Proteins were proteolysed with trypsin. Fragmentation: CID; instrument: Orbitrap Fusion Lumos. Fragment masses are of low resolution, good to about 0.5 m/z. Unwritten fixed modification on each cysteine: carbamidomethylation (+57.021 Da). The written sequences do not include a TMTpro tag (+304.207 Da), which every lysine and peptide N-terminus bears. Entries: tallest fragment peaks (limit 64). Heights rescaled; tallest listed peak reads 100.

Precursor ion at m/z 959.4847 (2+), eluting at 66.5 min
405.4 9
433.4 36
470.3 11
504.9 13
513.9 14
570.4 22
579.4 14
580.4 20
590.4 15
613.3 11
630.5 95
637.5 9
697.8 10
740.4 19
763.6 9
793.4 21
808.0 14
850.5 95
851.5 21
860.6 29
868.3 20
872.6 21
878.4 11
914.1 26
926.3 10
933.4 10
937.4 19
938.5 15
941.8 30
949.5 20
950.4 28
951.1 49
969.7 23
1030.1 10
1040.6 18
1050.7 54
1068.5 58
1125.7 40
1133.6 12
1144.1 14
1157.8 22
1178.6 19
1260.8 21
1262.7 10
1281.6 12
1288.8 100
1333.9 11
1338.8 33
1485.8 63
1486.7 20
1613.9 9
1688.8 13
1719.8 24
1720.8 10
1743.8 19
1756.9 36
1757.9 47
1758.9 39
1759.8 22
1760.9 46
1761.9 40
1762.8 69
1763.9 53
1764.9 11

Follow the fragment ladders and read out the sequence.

The uncharged mass of the precursor at m/z 959.4847 (2+) is 1916.955 Da.

y series, reading in from the C-terminus, initial value water plus a proton (19.018):
y 630.5: +611.5 = an open gap
y 793.4: +162.9 = Y
y 850.5: +57.1 = G
y 949.5: +99.0 = V
y 1050.7: +101.2 = T
y 1178.6: +127.9 = Q
y 1338.8: +160.2 = C(+57.02)
y 1485.8: +147.0 = F
Delta (MH+ - last y): 432.2 = Q with the terminal +304.21

b-ion ladder, read starting at the N-terminus, from a single proton (1.007):
b1 433.4: +432.4 = Q with the terminal +304.21
b2 580.4: +147.0 = F
b3 740.4: +160.0 = C(+57.02)
b4 868.3: +127.9 = Q
b5 969.7: +101.4 = T
b6 1068.5: +98.8 = V
b7 1125.7: +57.2 = G
b8 1288.8: +163.1 = Y
b 1743.8: +455.0 = an open gap
Last b ion to whole peptide (MH+, less water): 156.2 = R

These steps get as far as QFCQTVGY(455.0 Da)R, leaving the gaps open.

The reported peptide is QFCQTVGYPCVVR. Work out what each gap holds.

Gap 455.0 -> PC[Carbamidomethyl]VV (455.220)
Its calculated mass is 1916.956 Da, and the precursor gives 1916.955.

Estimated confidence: 0.99
Fragment ions: a1 = 405.4; b1 = 433.4; b2 = 580.4; y5-NH3 = 613.3; y5 = 630.5; b3 = 740.4; y6 = 793.4; y7 = 850.5; b4 = 868.3; y8 = 949.5; parent-H2O++ = 950.4; b5 = 969.7; y9 = 1050.7; b6 = 1068.5; b7 = 1125.7; y10 = 1178.6; a8 = 1260.8; b8 = 1288.8; y11 = 1338.8; y12 = 1485.8; y12 13C = 1486.7; b12 = 1743.8